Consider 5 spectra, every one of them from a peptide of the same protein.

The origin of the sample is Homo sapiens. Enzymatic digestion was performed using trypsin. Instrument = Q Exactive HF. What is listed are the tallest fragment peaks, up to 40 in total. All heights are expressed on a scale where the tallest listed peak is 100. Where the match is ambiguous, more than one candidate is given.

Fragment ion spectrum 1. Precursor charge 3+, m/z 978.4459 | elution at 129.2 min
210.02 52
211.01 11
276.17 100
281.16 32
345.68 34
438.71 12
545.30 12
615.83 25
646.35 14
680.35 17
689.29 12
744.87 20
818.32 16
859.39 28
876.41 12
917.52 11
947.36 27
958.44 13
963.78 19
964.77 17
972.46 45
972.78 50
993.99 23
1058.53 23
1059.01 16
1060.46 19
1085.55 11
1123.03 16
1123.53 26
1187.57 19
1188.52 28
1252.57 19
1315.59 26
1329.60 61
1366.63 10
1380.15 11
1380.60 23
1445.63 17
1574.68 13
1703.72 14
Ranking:
  (-17.03)-QYREEEELQQEEEQLLGEERETR 0.90
Identified fragments: 276.17 = y2, 281.16 = y4²⁺, 345.68 = y5²⁺, 438.71 = y7²⁺, 615.83 = y10²⁺, 680.35 = y11²⁺, 689.29 = b5, 744.87 = y12²⁺, 818.32 = b6, 859.39 = y7-NH3, 876.41 = y7, 947.36 = b7, 972.46 = precursor-H2O³⁺, 972.78 = precursor-NH3³⁺, 993.99 = y16²⁺, 1058.53 = y17²⁺, 1060.46 = b8, 1085.55 = y9-NH3, 1123.03 = y18²⁺, 1123.53 = y18²⁺ 13C, 1187.57 = y19²⁺, 1188.52 = b9, 1329.60 = b21²⁺, 1445.63 = b11, 1574.68 = b12, 1703.72 = b13

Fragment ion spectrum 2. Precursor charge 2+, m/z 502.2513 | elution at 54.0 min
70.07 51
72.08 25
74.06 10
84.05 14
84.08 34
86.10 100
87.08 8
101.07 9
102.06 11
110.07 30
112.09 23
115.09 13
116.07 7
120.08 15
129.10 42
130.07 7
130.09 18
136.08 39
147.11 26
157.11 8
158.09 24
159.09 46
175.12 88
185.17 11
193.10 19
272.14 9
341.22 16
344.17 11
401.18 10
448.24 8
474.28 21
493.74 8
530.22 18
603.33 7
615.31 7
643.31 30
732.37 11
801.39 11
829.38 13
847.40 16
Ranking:
  RDEELWR 0.99
Identified fragments: 84.05 = immonium E-H2O, 86.10 = immonium L/I, 102.06 = immonium E, 112.09 = immonium R-NH3, 157.11 = y1-H2O, 158.09 = y1-NH3, 159.09 = immonium W, 175.12 = y1, 272.14 = b2, 344.17 = y2-NH3, 401.18 = b3, 493.74 = precursor-NH3²⁺, 530.22 = b4, 603.33 = y4, 615.31 = a5, 643.31 = b5, 732.37 = y5, 801.39 = a6, 829.38 = b6, 847.40 = y6

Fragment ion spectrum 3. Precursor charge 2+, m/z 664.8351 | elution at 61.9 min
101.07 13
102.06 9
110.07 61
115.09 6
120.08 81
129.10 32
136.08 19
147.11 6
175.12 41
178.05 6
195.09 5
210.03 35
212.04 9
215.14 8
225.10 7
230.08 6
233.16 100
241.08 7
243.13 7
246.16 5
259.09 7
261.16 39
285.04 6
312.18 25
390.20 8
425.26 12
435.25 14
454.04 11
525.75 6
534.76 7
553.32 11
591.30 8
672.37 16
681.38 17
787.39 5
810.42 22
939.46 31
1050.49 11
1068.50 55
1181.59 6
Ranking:
  FLEEEQQLHR 0.99
Identified fragments: 101.07 = immonium Q, 102.06 = immonium E, 110.07 = immonium H, 120.08 = immonium F, 175.12 = y1, 215.14 = LE-CO internal, 233.16 = a2, 241.08 = EE-H2O internal, 243.13 = LE internal, 259.09 = EE internal, 261.16 = b2, 312.18 = y2, 390.20 = b3, 425.26 = y3, 525.75 = y8-H2O²⁺, 534.76 = y8²⁺, 553.32 = y4, 591.30 = y9²⁺, 681.38 = y5, 810.42 = y6, 939.46 = y7, 1050.49 = y8-H2O, 1068.50 = y8, 1181.59 = y9

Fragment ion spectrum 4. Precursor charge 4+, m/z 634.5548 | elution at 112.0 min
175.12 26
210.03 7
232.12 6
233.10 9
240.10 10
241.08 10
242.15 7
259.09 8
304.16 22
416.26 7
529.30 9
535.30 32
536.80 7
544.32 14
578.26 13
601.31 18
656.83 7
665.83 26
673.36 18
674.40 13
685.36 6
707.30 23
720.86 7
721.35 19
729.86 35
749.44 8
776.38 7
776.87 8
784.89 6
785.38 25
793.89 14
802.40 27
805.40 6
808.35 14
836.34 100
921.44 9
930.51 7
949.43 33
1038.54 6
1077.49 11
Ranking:
  YREEEELQQEEEQLLREER 0.99
Identified fragments: 175.12 = y1, 241.08 = EE-H2O internal, 242.15 = LQ internal, 259.09 = EE internal, 304.16 = y2, 536.80 = y8²⁺, 578.26 = b4, 601.31 = y9²⁺, 656.83 = y10-H2O²⁺, 665.83 = y10²⁺, 685.36 = y5-NH3, 707.30 = b5, 720.86 = y11-H2O²⁺, 721.35 = y11-NH3²⁺, 729.86 = y11²⁺, 784.89 = y12-H2O²⁺, 785.38 = y12-NH3²⁺, 793.89 = y12²⁺, 808.35 = a6, 836.34 = b6, 921.44 = a7, 949.43 = b7, 1077.49 = b8

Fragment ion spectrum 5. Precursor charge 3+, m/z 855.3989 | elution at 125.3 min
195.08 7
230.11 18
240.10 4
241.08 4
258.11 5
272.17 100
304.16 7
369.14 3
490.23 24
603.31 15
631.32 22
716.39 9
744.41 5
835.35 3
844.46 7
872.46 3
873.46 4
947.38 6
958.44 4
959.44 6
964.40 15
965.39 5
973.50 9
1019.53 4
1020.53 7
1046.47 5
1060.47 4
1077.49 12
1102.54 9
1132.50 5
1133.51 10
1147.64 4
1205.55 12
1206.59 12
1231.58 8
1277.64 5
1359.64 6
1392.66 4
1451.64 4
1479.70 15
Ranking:
  QYREEEELQQEEEQLLGEER 0.99
Identified fragments: 304.16 = y2, 490.23 = y4, 603.31 = y5, 716.39 = y6, 835.35 = b6, 844.46 = y7, 947.38 = b7-NH3, 964.40 = b7, 973.50 = y8, 1060.47 = b8-NH3, 1077.49 = b8, 1102.54 = y9, 1205.55 = b9, 1231.58 = y10, 1359.64 = y11
Probable second peptide in the scan: TQSDAGEFQLPFDPR/2 at m/z 854.40, with 230.11 = b2, 272.17 = y2, 631.32 = y5, 744.41 = y6, 872.46 = y7, 1019.53 = y8

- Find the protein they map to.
  Trichohyalin (TCHH, Q07283).